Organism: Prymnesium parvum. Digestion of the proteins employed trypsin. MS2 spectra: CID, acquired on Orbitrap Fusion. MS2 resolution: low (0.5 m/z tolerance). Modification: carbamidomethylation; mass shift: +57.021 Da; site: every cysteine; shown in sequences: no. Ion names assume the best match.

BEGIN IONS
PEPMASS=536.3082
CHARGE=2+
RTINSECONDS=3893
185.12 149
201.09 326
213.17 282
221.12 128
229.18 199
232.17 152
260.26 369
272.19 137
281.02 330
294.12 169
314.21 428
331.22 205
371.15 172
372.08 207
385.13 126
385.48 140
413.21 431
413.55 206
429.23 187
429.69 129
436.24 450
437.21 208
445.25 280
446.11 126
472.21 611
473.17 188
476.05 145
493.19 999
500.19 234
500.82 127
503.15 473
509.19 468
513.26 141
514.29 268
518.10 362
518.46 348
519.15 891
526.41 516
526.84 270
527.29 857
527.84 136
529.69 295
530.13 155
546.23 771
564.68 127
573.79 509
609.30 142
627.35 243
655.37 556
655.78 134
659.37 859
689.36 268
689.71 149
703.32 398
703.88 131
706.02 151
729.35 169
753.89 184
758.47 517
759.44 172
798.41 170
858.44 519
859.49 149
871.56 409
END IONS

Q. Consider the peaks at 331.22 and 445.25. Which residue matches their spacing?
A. Gap: 114.03 | Match: asparagine (N) | Residue mass: 114.04

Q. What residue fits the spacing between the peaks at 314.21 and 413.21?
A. A difference of 99.00 is observed; it matches valine (V), residue mass 99.07.

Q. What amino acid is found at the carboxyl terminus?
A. It is arginine (R).

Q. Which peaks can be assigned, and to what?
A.
232.17 → y2
331.22 → y3
445.25 → y4
546.23 → y5
659.37 → y6
758.47 → y7
871.56 → y8
436.24 → y8^2+
500.82 → y9^2+
201.09 → b2
314.21 → b3
413.21 → b4
526.41 → b5
627.35 → b6
609.30 → b6-18
527.29 → prec-18^2+
759.44 → y7 isotope

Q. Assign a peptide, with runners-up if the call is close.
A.
* AELVLTNVGR (0.99)